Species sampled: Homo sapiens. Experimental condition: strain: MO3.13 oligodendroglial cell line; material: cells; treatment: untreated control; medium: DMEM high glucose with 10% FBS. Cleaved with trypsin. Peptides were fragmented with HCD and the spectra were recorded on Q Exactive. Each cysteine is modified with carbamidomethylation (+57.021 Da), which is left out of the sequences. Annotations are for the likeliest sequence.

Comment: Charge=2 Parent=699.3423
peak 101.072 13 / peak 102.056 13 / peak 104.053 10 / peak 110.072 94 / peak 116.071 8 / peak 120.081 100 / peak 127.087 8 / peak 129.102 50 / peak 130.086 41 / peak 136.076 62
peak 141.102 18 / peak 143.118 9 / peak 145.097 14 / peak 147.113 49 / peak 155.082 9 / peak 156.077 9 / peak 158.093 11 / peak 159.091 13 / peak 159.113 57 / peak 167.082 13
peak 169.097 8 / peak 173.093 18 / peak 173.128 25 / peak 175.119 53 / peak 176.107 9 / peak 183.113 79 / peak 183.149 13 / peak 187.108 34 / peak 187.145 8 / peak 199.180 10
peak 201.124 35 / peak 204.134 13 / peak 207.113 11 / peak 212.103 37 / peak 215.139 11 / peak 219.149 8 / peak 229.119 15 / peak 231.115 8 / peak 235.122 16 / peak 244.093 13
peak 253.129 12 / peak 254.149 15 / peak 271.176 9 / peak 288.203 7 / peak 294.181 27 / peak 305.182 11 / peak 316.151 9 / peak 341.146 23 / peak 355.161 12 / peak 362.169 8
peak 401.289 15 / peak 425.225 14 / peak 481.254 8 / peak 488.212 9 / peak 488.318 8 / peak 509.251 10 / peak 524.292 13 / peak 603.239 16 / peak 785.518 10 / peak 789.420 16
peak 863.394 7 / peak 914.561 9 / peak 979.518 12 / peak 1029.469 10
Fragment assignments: immonium E 102.056, immonium M 104.053, immonium F 120.081, y1-H2O 129.102, y1-NH3 130.086, y1 147.113, a2 173.128, b2-H2O 183.113, b2 201.124, b3-H2O 254.149, y2 294.181, int(PNE) 341.146, int(FDV) 362.169, y3 425.225, int(PNEF) 488.212, y4 524.292, int(PNEFD) 603.239, y8 1029.469
Top candidate: ISAPNEFDVMFK
Match probability: 99%
Modified residues: none
Elemental formula: C64H96N14O19S
Mass error: +0.3 ppm
Share of listed intensity explained: 41%
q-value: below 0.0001
From protein: Cyclic GMP-AMP synthase (CGAS, Q8N884)
Position in protein: 220-231
Measured neutral mass: 1396.670 Da
Order not shown by the fragments: I1-S2, A3-P4, N5-D8